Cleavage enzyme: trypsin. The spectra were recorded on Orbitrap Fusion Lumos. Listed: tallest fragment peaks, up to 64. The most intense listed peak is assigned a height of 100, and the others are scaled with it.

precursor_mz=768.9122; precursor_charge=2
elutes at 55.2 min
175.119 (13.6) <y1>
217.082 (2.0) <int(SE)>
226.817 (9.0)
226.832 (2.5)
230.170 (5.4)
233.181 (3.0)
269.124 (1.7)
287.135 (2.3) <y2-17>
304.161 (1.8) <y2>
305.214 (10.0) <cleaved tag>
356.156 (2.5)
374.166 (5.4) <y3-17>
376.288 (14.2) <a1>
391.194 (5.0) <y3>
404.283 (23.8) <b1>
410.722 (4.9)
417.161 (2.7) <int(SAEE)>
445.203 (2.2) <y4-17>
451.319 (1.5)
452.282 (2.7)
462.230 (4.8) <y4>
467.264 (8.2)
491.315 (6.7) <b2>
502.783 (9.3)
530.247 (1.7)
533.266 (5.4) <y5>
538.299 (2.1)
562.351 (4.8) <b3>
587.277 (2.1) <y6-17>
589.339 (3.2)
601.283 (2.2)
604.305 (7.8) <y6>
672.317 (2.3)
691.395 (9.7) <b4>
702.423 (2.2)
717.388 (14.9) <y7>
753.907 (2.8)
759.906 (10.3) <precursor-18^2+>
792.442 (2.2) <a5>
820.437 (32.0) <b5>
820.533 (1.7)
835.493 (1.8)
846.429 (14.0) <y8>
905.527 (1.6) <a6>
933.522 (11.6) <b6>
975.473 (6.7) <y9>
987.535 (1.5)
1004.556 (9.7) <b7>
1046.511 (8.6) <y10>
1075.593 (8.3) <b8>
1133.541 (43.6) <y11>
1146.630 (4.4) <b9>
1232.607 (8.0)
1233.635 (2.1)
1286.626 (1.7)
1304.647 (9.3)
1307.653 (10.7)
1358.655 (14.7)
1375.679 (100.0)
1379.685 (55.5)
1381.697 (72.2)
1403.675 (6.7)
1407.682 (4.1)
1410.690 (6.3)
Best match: (tmtpro)-VSAEEIAAASER [secure, 99%]
Mods: a TMTpro tag on the N-terminus | Monoisotopic mass: 1535.8116 Da | Precursor error: -1.1 ppm | Matched intensity: 45% | Bonds covered: 11 of 11 | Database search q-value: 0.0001